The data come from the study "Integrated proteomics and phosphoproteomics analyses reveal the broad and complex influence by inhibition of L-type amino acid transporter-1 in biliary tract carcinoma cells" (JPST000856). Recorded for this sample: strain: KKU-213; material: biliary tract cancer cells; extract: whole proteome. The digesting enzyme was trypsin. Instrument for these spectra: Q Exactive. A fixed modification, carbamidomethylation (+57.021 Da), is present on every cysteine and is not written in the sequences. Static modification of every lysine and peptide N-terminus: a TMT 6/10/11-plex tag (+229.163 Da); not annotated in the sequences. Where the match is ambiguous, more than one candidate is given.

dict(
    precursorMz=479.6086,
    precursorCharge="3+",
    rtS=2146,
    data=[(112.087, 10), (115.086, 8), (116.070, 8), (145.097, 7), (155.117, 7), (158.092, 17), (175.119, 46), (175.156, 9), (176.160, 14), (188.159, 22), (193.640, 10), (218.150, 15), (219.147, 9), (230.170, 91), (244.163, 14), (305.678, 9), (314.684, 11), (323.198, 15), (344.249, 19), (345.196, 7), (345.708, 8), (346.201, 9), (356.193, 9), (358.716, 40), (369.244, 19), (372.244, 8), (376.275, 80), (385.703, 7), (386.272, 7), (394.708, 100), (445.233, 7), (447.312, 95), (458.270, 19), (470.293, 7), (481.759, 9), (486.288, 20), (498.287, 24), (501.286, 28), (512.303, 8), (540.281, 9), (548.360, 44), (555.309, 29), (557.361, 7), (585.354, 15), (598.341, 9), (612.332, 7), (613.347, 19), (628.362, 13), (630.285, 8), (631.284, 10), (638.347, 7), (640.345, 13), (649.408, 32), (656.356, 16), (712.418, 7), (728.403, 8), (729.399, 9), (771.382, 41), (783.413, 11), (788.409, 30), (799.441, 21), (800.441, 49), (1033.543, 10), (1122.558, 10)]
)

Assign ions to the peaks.
b5(2+) 394.708 | y2 447.312 | cleaved tag 230.170 | y1 376.275 | y3 548.360 | b5-17 771.382 | y4 649.408 | b5 788.409 | b3-17 555.309 | b2-17 498.287 | b4-17 656.356 | R-17 immonium 112.087 | b1(2+) 193.640 | y8-18 1033.543 | b5-18(2+) 385.703 | b6(2+) 445.233 | b1 386.272

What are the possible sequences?
- REGTDTTAK (99%)

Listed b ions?
b1, b5 and b6.